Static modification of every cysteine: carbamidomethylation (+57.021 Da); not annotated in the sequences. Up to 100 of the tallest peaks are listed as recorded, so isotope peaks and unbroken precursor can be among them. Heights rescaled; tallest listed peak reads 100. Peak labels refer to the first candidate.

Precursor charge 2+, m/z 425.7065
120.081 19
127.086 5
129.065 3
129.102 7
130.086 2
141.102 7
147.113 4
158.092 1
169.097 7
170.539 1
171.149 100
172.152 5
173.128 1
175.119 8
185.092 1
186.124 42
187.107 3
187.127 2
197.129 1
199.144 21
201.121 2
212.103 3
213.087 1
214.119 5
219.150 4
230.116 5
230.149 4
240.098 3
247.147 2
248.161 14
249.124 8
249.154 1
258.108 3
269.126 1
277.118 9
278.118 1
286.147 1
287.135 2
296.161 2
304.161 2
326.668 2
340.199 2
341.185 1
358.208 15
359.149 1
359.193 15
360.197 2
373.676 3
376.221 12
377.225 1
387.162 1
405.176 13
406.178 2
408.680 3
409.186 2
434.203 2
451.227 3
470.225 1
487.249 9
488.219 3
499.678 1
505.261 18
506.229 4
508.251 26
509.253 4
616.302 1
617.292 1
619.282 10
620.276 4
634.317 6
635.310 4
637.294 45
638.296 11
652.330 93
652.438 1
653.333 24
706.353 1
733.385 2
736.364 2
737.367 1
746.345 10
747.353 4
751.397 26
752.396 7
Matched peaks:
m/z 175.119: y1
m/z 304.161: y2
m/z 451.227: y3
m/z 508.251: y4
m/z 637.294: y5
m/z 736.364: y6
m/z 214.119: b2
m/z 158.092: y1-NH3
m/z 287.135: y2-NH3
m/z 434.203: y3-NH3
m/z 619.282: y5-H2O
m/z 186.124: a2
m/z 120.081: Imm-F
m/z 187.127: a2 isotope
m/z 509.253: y4 isotope
m/z 638.296: y5 isotope
m/z 737.367: y6 isotope
Best hit: NVEGFER
Confidence: firm
Error: +0.4 ppm
Explained intensity: 26%
Protein's organism: Homo sapiens
Measured neutral mass: 849.398 Da
Cleavage: one end was not made by the enzyme

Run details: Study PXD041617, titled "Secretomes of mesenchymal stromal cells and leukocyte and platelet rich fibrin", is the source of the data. The specimen is from Homo sapiens. Digested with trypsin. The peptide ions were fragmented by HCD; the mass spectrometer was LTQ Orbitrap Elite.